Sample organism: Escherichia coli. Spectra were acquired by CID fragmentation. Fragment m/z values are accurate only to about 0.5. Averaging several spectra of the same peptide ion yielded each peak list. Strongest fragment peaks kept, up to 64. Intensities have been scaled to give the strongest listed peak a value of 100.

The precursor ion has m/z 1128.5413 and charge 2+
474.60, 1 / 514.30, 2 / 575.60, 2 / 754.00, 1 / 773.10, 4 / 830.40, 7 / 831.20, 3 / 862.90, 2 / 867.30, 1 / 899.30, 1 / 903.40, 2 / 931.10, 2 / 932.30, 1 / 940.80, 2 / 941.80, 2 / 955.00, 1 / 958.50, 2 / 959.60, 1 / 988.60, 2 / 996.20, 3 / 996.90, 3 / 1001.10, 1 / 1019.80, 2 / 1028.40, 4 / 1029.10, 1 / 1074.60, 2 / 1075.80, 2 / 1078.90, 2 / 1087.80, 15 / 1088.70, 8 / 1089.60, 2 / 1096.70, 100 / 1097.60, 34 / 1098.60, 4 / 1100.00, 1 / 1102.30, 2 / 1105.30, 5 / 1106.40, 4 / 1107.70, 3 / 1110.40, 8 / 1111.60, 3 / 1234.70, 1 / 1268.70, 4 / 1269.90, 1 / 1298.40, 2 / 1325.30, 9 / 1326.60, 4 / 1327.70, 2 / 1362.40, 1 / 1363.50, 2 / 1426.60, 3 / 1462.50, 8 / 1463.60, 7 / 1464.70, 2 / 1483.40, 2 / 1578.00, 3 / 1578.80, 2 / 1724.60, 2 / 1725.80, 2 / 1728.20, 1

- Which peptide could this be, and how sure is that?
  1. TVM(+15.99)LAFDHGYFQGPTTGLER: 99%

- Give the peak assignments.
  1325.30 [y(12)] | 1462.50 [y(13)] | 1463.60 [y(13) isotope] | 830.40 [y(8)] | 1105.30 [y(10)] | 773.10 [y(7)] | 1028.40 [y(18)++] | 1268.70 [y(11)] | 1426.60 [b(12)] | 862.90 [y(15)++]

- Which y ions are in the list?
  y7, y8, y10, y11, y12, y13, y15 and y18.

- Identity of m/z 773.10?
  Peak at m/z 773.10, assigned y(7): the last 7 residues (PTTGLER), charge 1+.